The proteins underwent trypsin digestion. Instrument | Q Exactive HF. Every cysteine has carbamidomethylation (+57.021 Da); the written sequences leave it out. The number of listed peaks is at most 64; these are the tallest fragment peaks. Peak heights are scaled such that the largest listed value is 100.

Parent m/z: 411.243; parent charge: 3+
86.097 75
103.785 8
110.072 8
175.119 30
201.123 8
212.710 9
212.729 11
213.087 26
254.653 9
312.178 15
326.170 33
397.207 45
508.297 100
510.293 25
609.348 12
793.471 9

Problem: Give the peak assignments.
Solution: imm. L/I (86.097); imm. H (110.072); y1 (175.119); PD internal (213.087); y4 2+ (254.653); y2 (312.178); b3 (326.170); PDLA internal (397.207); y4 (508.297); b5 (510.293); y5 (609.348); y7 (793.471)

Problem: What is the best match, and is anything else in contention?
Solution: LPDLAITPVHR
How sure: 99%

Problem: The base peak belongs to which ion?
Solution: m/z 508.297 is assigned as y4, that is, the last 4 residues (PVHR), charge 1+.

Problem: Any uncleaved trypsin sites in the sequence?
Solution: Zero.

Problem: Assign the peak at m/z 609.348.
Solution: The ion y5 accounts for m/z 609.348: the last 5 residues (TPVHR), charge 1+.